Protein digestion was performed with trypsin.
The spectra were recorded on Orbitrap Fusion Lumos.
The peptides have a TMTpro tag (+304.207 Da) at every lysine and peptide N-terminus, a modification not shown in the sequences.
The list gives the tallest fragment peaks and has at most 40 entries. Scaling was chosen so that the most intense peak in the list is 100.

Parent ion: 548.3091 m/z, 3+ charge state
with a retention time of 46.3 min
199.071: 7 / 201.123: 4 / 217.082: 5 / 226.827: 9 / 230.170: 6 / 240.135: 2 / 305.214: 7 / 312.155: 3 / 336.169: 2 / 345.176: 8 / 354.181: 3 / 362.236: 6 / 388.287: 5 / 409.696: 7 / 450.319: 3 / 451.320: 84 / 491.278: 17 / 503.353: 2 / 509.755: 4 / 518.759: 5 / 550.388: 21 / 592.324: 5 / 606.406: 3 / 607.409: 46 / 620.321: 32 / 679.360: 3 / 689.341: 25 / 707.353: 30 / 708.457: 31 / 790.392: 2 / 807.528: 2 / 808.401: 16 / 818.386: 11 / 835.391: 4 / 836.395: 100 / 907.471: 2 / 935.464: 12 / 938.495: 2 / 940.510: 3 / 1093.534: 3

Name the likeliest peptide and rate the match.
GQ[Deamidated]ESEVTGVK [very high]

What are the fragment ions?
451.320 (y1), 550.388 (y2), 607.409 (y3), 708.457 (y4), 807.528 (y5), 362.236 (b1), 491.278 (b2), 620.321 (b3), 707.353 (b4), 836.395 (b5), 935.464 (b6), 1093.534 (b8), 689.341 (b4-H2O), 818.386 (b5-H2O), 592.324 (a3), 679.360 (a4), 808.401 (a5), 907.471 (a6), 199.071 (ES-H2O internal), 201.123 (VT internal), 217.082 (ES internal), 305.214 (intact tag)

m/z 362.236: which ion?
It is b1 at m/z 362.236: the first residue (G), charge 1+.